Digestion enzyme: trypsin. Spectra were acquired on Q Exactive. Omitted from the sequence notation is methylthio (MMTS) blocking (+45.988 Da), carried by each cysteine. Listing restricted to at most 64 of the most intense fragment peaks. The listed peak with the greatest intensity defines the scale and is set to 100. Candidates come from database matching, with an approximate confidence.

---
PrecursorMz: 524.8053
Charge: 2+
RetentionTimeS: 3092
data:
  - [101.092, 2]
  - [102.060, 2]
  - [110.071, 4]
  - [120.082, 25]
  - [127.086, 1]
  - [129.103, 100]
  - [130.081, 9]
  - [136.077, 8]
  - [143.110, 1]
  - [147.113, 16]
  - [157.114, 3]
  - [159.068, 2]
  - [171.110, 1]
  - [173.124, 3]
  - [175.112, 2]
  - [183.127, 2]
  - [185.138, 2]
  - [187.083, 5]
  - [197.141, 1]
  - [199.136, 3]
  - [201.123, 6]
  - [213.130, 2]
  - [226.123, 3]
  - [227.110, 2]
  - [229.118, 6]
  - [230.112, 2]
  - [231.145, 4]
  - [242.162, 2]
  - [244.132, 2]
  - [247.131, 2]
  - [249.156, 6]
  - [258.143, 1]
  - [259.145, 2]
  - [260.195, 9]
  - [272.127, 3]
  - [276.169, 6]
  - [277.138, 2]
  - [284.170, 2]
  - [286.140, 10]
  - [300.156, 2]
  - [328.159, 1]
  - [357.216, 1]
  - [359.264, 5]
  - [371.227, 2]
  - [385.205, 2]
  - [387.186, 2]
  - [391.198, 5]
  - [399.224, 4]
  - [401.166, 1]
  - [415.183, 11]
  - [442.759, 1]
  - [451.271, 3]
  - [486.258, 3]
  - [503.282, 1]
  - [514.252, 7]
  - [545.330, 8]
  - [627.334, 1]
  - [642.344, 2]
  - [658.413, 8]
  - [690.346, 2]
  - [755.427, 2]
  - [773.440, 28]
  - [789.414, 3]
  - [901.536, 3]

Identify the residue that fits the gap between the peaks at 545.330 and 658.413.
The gap amounts to 113.083; the matching residue is leucine or isoleucine (L/I) at residue mass 113.084.

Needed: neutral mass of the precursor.
Subtract 1.00728 from the m/z and multiply the result by 2: 1047.596 Da.

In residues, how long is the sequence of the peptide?
Residues: 9.

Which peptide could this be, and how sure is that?
1. FKDIGEVIK (99%)

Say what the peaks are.
y1 147.113, y2 260.195, y3 359.264, y5 545.330, y6 658.413, y7 773.440, y8 901.536, y8++ 451.271, b2 276.169, b3 391.198, b6 690.346, b7 789.414, y1-H2O 129.103, y7-H2O 755.427, y8-NH3++ 442.759, b2-NH3 259.145, b4-NH3++ 244.132, int DIG 286.140, int IGE 300.156, int IGEV 399.224, int DIGE 415.183, Imm-F 120.082

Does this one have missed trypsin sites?
Missed cleavage count: 1; located after K2.

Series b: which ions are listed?
b2, b3, b6 and b7.